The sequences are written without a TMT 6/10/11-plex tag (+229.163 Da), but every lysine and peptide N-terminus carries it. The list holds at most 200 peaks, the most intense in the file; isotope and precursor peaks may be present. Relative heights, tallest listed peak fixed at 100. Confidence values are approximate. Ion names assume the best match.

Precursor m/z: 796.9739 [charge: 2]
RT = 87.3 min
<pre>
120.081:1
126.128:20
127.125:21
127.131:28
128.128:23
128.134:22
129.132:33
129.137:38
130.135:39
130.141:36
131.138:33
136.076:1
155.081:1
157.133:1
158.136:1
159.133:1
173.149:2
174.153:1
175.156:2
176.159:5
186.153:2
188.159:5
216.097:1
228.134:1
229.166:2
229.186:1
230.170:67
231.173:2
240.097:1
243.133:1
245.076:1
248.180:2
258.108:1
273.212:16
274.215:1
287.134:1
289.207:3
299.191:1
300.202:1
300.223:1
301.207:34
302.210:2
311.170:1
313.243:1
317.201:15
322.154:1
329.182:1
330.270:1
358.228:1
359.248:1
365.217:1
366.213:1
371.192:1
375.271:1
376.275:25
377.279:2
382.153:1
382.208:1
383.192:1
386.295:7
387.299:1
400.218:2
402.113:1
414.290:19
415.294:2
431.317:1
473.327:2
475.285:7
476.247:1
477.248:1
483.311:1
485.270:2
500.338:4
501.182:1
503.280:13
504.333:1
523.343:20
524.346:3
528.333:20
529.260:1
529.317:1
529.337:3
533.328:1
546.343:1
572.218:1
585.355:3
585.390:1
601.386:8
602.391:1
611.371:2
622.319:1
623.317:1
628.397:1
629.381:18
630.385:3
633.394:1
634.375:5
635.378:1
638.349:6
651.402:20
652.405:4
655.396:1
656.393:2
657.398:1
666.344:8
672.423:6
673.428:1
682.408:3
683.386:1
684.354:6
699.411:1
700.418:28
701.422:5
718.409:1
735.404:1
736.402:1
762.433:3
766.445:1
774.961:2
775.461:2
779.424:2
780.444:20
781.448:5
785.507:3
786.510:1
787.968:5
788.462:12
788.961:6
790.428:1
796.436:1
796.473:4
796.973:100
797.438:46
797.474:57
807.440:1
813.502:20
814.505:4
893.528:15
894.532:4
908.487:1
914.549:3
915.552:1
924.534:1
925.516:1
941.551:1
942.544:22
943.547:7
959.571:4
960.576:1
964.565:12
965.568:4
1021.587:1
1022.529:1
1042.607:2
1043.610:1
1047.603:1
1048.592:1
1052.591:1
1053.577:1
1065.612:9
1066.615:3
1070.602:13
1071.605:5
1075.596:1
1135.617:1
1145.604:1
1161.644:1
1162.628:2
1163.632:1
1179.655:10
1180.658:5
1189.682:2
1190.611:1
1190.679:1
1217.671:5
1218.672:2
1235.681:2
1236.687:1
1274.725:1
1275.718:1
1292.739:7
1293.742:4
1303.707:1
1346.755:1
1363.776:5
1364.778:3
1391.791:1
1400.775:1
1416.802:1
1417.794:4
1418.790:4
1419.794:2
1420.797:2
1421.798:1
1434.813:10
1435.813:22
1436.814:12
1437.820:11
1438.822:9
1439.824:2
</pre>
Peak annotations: [(120.081, "imm. F"), (126.128, "reporter ion"), (127.125, "reporter ion"), (127.131, "reporter ion"), (128.128, "reporter ion"), (128.134, "reporter ion"), (129.132, "reporter ion"), (129.137, "reporter ion"), (130.135, "reporter ion"), (130.141, "reporter ion"), (131.138, "reporter ion"), (216.097, "internal NT"), (228.134, "internal LN"), (230.170, "whole tag"), (231.173, "whole tag M+1"), (240.097, "internal EQ-H2O"), (243.133, "internal LE"), (258.108, "internal EQ"), (273.212, "a1"), (274.215, "a1 M+1"), (287.134, "internal NTA"), (301.207, "b1"), (302.210, "b1 M+1"), (311.170, "internal LNT-H2O"), (329.182, "internal LNT"), (359.248, "y1-NH3"), (371.192, "internal LEQ"), (376.275, "y1"), (377.279, "y1 M+1"), (386.295, "a2"), (387.299, "a2 M+1"), (400.218, "internal LNTA"), (414.290, "b2"), (415.294, "b2 M+1"), (500.338, "a3"), (523.343, "y2"), (524.346, "y2 M+1"), (528.333, "b3"), (529.337, "b3 M+1"), (601.386, "a4"), (602.391, "a4 M+1"), (611.371, "b4-H2O"), (629.381, "b4"), (630.385, "b4 M+1"), (633.394, "y3-H2O"), (634.375, "y3-NH3"), (635.378, "y3-NH3 M+1"), (651.402, "y3"), (652.405, "y3 M+1"), (672.423, "a5"), (673.428, "a5 M+1"), (682.408, "b5-H2O"), (683.386, "b5-NH3"), (700.418, "b5"), (701.422, "b5 M+1"), (762.433, "y4-H2O"), (780.444, "y4"), (781.448, "y4 M+1"), (785.507, "a6"), (786.510, "a6 M+1"), (787.968, "precursor-H2O^2"), (788.462, "precursor-NH3^2"), (788.961, "precursor-NH3^2 M+1"), (796.973, "precursor^2"), (797.474, "precursor^2 M+1"), (813.502, "b6"), (814.505, "b6 M+1"), (893.528, "y5"), (894.532, "y5 M+1"), (914.549, "a7"), (915.552, "a7 M+1"), (924.534, "b7-H2O"), (925.516, "b7-NH3"), (942.544, "b7"), (943.547, "b7 M+1"), (964.565, "y6"), (965.568, "y6 M+1"), (1042.607, "a8"), (1043.610, "a8 M+1"), (1047.603, "y7-H2O"), (1048.592, "y7-NH3"), (1052.591, "b8-H2O"), (1053.577, "b8-NH3"), (1065.612, "y7"), (1066.615, "y7 M+1"), (1070.602, "b8"), (1071.605, "b8 M+1"), (1161.644, "y8-H2O"), (1162.628, "y8-NH3"), (1163.632, "y8-NH3 M+1"), (1179.655, "y8"), (1180.658, "y8 M+1"), (1189.682, "a9"), (1190.679, "a9 M+1"), (1217.671, "b9"), (1218.672, "b9 M+1"), (1274.725, "y9-H2O"), (1275.718, "y9-NH3"), (1292.739, "y9"), (1293.742, "y9 M+1")]
Hits:
- ALNTALEQFK - very strong
Formula: C67[13C]8H123N15[15N]2O20
Calculated mass: 1591.9339 Da
Intensity explained: 78%
Cleavages seen: 9 of 9
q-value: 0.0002
Observed mass: 1591.933 Da
Residues whose order the peaks leave open: none

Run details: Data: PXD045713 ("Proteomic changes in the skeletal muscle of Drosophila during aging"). Sample species: Drosophila melanogaster. Digestion enzyme: trypsin. How were the spectra acquired? On Orbitrap Fusion, using HCD.